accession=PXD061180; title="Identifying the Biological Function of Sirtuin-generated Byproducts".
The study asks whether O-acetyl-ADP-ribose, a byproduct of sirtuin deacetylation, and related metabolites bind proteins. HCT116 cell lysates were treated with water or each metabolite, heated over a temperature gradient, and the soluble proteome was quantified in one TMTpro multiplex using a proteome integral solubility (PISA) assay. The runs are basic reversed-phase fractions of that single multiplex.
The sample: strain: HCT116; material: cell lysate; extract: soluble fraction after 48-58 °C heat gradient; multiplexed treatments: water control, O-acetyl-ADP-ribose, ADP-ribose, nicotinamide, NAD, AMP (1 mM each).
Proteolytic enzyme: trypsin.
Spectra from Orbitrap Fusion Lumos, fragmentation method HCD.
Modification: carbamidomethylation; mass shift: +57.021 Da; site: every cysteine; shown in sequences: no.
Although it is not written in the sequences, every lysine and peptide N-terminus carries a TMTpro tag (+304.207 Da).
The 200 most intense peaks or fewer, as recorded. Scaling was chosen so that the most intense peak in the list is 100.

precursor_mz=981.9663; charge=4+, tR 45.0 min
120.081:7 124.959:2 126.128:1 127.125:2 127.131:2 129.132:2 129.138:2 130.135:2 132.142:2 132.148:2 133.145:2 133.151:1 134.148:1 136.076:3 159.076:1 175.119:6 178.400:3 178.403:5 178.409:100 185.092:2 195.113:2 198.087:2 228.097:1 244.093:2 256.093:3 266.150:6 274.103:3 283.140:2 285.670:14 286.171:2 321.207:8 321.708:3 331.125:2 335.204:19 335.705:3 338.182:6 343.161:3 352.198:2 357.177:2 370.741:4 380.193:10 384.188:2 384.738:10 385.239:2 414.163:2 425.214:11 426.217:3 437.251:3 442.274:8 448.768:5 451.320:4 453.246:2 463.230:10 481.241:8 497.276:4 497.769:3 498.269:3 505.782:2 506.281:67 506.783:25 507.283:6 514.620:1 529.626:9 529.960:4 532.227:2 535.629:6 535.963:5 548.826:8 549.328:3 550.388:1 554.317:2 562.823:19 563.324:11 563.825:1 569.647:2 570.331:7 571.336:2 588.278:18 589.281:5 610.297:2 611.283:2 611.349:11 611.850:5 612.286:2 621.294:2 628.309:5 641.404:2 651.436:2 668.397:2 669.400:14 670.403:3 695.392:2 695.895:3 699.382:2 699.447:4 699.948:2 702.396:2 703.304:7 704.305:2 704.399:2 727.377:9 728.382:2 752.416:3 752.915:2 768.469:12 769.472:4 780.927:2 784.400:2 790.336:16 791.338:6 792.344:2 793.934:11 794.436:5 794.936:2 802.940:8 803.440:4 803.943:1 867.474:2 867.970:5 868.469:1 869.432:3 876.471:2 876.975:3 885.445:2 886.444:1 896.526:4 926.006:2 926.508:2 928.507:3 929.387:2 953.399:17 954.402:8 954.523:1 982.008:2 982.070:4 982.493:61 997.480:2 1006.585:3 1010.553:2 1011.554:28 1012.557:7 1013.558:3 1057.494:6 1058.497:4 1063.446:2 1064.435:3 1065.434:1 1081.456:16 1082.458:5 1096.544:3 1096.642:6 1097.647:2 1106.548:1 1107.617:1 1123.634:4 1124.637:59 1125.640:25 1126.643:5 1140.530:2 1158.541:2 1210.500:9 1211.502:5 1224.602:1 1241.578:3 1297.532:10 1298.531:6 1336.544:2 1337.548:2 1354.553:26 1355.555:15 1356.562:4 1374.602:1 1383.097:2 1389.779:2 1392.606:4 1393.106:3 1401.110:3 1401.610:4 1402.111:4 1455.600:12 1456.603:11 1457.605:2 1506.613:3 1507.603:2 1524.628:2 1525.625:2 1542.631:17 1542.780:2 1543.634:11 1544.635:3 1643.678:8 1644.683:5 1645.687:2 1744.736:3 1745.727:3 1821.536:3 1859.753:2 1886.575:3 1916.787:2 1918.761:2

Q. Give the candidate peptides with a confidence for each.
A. HQVVQDLPPANTFVGTGDTTSTGSEQYSDYSYR
Estimated probability: 0.99

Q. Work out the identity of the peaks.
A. {"120.081": "imm F", "126.128": "tag reporter", "127.125": "tag reporter", "127.131": "tag reporter", "129.132": "tag reporter", "129.138": "tag reporter", "130.135": "tag reporter", "132.142": "tag reporter", "132.148": "tag reporter", "133.145": "tag reporter", "133.151": "tag reporter", "134.148": "tag reporter", "136.076": "imm Y", "159.076": "internal-GT", "175.119": "y1", "195.113": "internal-PP", "244.093": "internal-QD", "256.093": "internal-TGD-H2O", "266.150": "internal-PPA", "274.103": "internal-TGD", "283.140": "internal-PAN", "285.670": "b2²⁺", "286.171": "b2²⁺ iso1", "331.125": "internal-GTGD", "335.204": "b3²⁺", "335.705": "b3²⁺ iso1", "338.182": "y2", "343.161": "internal-VQD", "357.177": "internal-QDL", "380.193": "internal-PPAN", "384.188": "internal-PANT", "384.738": "b4²⁺", "385.239": "b4²⁺ iso1", "414.163": "internal-YSY", "425.214": "y3", "426.217": "y3 iso1", "442.274": "b1", "448.768": "b5²⁺", "481.241": "internal-PPANT", "497.276": "b6-H2O²⁺", "497.769": "b6-NH3²⁺", "498.269": "b6-NH3²⁺ iso1", "506.281": "b6²⁺", "506.783": "b6²⁺ iso1", "507.283": "b6²⁺ iso2", "532.227": "y8-H2O²⁺", "562.823": "b7²⁺", "563.324": "b7²⁺ iso1", "563.825": "b7²⁺ iso2", "570.331": "b2", "571.336": "b2 iso1", "588.278": "y4", "589.281": "y4 iso1", "611.349": "b8²⁺", "611.850": "b8²⁺ iso1", "628.309": "internal-PPANTF", "641.404": "a3", "669.400": "b3", "670.403": "b3 iso1", "695.392": "b10²⁺", "703.304": "y5", "704.305": "y5 iso1", "752.416": "b11²⁺", "752.915": "b11²⁺ iso1", "768.469": "b4", "769.472": "b4 iso1", "790.336": "y6", "791.338": "y6 iso1", "792.344": "y6 iso2", "793.934": "b12-H2O²⁺", "794.436": "b12-H2O²⁺ iso1", "794.936": "b12-H2O²⁺ iso2", "802.940": "b12²⁺", "803.440": "b12²⁺ iso1", "803.943": "b12²⁺ iso2", "867.474": "b13-H2O²⁺", "876.471": "b13²⁺", "876.975": "b13²⁺ iso1", "896.526": "b5", "926.006": "b14²⁺", "926.508": "b14²⁺ iso1", "953.399": "y7", "954.402": "y7 iso1", "954.523": "b15²⁺", "1011.554": "b6", "1012.557": "b6 iso1", "1013.558": "b6 iso2", "1063.446": "y8-H2O", "1064.435": "y8-NH3", "1065.434": "y8-NH3 iso1", "1081.456": "y8", "1082.458": "y8 iso1", "1096.642": "a7", "1097.647": "a7 iso1", "1107.617": "b7-NH3", "1124.637": "b7", "1125.640": "b7 iso1", "1126.643": "b7 iso2", "1210.500": "y9", "1211.502": "y9 iso1", "1297.532": "y10", "1298.531": "y10 iso1", "1336.544": "y11-H2O", "1337.548": "y11-H2O iso1", "1354.553": "y11", "1355.555": "y11 iso1", "1356.562": "y11 iso2", "1389.779": "b10", "1392.606": "y26-NH3²⁺", "1393.106": "y26-NH3²⁺ iso1", "1401.110": "y26²⁺", "1401.610": "y26²⁺ iso1", "1402.111": "y26²⁺ iso2", "1455.600": "y12", "1456.603": "y12 iso1", "1457.605": "y12 iso2", "1524.628": "y13-H2O", "1525.625": "y13-H2O iso1", "1542.631": "y13", "1543.634": "y13 iso1", "1544.635": "y13 iso2", "1643.678": "y14", "1644.683": "y14 iso1", "1645.687": "y14 iso2", "1744.736": "y15", "1745.727": "y15 iso1", "1859.753": "y16", "1916.787": "y17"}
Probable second peptide in the scan: SSGASSESVQTVNQAEVESLTVK (3+), giving y1 451.320, y2 550.388, y3 651.436, b8 997.480, b9 1096.544, b10 1224.602